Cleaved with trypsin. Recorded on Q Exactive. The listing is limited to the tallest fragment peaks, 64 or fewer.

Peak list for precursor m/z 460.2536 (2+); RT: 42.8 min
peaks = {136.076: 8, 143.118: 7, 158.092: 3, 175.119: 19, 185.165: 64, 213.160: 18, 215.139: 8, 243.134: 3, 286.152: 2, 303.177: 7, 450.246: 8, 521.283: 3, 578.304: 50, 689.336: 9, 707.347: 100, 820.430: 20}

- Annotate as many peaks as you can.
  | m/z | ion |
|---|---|
| 707.347 | y7+ |
| 185.165 | a2+ |
| 578.304 | y6+ |
| 820.430 | y8+ |
| 175.119 | y1+ |
| 213.160 | b2+ |
| 689.336 | y7-H2O+ |
| 215.139 | internal LE-CO |
| 450.246 | y4+ |
| 303.177 | y3+ |
| 243.134 | internal LE |
| 158.092 | y1-NH3+ |
| 521.283 | y5+ |
| 286.152 | y3-NH3+ |

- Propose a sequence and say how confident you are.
  VLEGAFGAR 99%

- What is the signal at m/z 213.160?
  The ion b2+ gives the peak at m/z 213.160; it corresponds to the first 2 residues (VL), charge 1+.